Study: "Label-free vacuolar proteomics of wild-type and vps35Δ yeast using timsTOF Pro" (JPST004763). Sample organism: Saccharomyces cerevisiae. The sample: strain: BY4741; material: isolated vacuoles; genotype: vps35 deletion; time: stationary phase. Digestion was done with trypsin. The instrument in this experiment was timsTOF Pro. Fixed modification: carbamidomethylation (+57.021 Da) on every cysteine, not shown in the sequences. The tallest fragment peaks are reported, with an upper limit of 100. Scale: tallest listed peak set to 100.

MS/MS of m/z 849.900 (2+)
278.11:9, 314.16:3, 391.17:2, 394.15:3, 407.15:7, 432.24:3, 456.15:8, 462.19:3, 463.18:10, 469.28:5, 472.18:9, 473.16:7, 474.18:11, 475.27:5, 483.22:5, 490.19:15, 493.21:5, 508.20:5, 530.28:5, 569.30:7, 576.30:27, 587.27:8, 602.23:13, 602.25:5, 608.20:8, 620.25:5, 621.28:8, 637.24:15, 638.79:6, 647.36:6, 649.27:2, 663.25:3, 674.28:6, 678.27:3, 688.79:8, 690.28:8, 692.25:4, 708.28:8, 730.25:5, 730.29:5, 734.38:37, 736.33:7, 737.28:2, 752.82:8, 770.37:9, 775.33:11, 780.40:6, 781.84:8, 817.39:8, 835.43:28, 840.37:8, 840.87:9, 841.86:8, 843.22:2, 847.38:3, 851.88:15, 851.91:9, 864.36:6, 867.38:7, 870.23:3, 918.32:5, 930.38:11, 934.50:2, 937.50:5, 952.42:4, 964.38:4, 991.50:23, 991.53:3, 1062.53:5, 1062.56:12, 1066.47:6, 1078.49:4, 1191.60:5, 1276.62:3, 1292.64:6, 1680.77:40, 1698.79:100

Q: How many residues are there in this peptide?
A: 16 residues.

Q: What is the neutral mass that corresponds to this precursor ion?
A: 1697.785 Da, from (m/z − 1.00728) × 2.

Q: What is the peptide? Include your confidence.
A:
1. ENYTEAGVTSATTAQR, 99%

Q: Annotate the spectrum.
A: b3+ 407.15 | y4+ 475.27 | b4-H2O+ 490.19 | b4+ 508.20 | y5+ 576.30 | b5+ 637.24 | y6+ 647.36 | b6-H2O+ 690.28 | b6+ 708.28 | y7+ 734.38 | y8+ 835.43 | b8+ 864.36 | y9+ 934.50 | y10+ 991.53 | y11+ 1062.56 | y12+ 1191.60 | y13+ 1292.64 | precursor+ 1698.79